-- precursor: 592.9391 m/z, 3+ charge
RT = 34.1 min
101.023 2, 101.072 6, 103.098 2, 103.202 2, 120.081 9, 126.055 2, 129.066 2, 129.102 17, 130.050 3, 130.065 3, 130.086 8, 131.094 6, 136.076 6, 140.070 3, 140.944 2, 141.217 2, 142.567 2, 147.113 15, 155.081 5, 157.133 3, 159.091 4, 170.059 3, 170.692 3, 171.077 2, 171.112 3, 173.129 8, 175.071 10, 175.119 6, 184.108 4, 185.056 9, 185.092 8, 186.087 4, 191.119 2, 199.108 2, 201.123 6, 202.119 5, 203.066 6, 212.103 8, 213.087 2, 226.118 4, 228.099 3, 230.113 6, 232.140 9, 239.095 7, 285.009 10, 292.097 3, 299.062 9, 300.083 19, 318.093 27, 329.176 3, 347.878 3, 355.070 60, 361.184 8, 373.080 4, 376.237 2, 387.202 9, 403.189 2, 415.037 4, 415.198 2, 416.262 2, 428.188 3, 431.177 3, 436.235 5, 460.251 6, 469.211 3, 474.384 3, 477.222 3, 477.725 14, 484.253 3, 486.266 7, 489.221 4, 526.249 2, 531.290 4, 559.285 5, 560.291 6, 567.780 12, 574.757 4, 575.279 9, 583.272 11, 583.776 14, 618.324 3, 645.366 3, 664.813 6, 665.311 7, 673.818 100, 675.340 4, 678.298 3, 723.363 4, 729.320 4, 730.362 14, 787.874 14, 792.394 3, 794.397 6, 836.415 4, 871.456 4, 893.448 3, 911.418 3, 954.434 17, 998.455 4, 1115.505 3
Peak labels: a2 (175.07); y1 (175.12); b2-H2O (185.06); b2 (203.07); y2 (232.14); b3-H2O (300.08); b3 (318.09); y3 (361.18); b4 (431.18); y4 (460.25); y5 (531.29); y11²⁺ (567.78); y6 (618.32); y13-H2O²⁺ (664.81); y13-NH3²⁺ (665.31); y13²⁺ (673.82); y7 (675.34); y14²⁺ (730.36); y15²⁺ (787.87)
Match: DSDLPDRESSGSAVEGR (prob. 99%)
Chemical formula: C69H113N23O32
Mass error: +1.8 ppm
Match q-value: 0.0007

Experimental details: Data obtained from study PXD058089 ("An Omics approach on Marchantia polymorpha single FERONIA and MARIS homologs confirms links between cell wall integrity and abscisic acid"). Sample organism: Marchantia polymorpha. Sample details: run type: fraction series; material: thallus with rhizoids; pooled conditions: Tak-1, Tak-2, Mpfer-1, Mpmri-1; extract: strong cation exchange fractionation; fraction: SCX fraction 5. Digest: trypsin. How were the spectra acquired? On Q Exactive Plus, using HCD.